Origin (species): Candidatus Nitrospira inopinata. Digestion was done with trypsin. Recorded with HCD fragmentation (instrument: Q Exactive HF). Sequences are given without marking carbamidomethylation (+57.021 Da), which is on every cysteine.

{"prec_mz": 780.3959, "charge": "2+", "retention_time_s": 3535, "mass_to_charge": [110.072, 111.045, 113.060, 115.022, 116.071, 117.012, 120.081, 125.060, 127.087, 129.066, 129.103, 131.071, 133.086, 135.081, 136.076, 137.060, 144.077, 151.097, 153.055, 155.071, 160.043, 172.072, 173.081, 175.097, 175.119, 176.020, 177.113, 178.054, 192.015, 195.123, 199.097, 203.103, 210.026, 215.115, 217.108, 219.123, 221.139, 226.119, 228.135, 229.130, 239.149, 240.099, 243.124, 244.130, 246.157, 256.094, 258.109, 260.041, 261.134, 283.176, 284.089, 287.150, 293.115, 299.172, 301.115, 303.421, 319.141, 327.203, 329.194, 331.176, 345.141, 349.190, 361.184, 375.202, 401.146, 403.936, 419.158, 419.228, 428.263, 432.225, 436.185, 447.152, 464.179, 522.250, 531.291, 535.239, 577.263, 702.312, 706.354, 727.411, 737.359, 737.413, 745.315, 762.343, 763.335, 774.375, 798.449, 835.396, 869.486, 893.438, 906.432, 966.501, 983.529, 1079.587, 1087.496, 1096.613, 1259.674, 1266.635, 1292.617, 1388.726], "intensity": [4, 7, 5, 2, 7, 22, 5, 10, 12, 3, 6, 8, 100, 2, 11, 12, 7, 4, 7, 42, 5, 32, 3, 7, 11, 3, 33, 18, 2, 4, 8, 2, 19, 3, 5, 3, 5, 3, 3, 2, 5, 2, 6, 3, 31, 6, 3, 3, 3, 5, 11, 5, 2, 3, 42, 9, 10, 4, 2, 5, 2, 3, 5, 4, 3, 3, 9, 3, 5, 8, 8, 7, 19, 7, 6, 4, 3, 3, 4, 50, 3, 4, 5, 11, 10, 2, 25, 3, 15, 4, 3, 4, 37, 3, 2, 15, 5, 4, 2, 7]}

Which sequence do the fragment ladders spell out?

The 2+ precursor at m/z 780.3959 corresponds to a neutral mass of 1558.777 Da.

Here is the y series, read from the C-terminus and starting from water plus a proton (19.018):
y1 175.119: +156.101 = R
y2 246.157: +71.038 = A
y3 361.184: +115.027 = D
y5 531.291: +170.107 = a gap (could be A + V, or G + L/I, in either order)
y7 727.411: +196.120 = a gap (could be P + V, in either order)
y8 798.449: +71.038 = A
y9 869.486: +71.037 = A
y10 983.529: +114.043 = N
y11 1096.613: +113.084 = L/I
y12 1259.674: +163.061 = Y
y13 1388.726: +129.052 = E
Intact peptide (MH+) less the final y ion: 171.06 = a gap (could be G + N, in either order)

b ladder, read from the N-terminal end, beginning with a proton (1.007):
b ion 172.072: +171.065 = a gap (could be G + N, in either order)
b ion 301.115: +129.043 = E
b ion 464.179: +163.064 = Y
b ion 577.263: +113.084 = L/I
b ion 762.343: +185.080 = a gap (could be A + N, or G + Q, in either order)

Partial sequence: <gap 171.065>EYLNAA<gap 196.120><gap 170.107>DAR. Leu and Ile weigh the same, so both are written L.

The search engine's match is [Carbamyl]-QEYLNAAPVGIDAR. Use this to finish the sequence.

171.065 = [Carbamyl]-Q (calculated 171.064)
196.120 = PV (calculated 196.121)
170.107 = GI (calculated 170.106)
Peptide mass: 1558.774 Da (calculated).

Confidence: fairly high
Annotated peaks:
mz,ion
175.119,y1
246.157,y2
361.184,y3
531.291,y5
727.411,y7
798.449,y8
869.486,y9
983.529,y10
1096.613,y11
1259.674,y12
1388.726,y13
172.072,b1
301.115,b2
464.179,b3
577.263,b4
762.343,b6
229.130,y2-NH3
966.501,y10-NH3
1079.587,y11-NH3
284.089,b2-NH3
447.152,b3-NH3
745.315,b6-NH3
144.077,a1
436.185,a3
228.135,LN internal
293.115,EY internal
299.172,LNA internal
136.076,immonium Y